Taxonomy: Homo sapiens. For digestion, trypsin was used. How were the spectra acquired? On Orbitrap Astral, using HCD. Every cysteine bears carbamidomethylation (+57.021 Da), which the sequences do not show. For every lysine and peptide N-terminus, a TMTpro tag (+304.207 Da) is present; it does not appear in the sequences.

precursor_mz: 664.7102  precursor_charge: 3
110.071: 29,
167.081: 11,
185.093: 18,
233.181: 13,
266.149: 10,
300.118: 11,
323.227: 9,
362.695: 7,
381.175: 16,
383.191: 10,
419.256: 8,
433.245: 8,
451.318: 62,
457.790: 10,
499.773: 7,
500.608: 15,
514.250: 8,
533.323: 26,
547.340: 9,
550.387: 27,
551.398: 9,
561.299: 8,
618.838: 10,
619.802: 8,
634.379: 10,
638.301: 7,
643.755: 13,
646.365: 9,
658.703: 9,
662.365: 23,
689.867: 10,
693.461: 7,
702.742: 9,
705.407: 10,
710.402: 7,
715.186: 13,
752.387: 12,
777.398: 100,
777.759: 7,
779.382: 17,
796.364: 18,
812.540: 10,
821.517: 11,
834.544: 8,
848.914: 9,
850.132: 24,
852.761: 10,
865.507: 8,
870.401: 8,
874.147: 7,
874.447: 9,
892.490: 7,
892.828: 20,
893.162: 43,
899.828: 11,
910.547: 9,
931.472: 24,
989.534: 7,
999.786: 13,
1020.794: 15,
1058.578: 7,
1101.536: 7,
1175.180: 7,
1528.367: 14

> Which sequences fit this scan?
{"DLEDPGIDPSVVK": "99%"}

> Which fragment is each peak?
300.12 = internal DPS | 383.19 = internal DPGI | 451.32 = y1 | 533.32 = b2 | 550.39 = y2 | 634.38 = a3 | 658.70 = precursor-H2O+++ | 662.37 = b3 | 777.40 = b4 | 874.45 = b5 | 931.47 = b6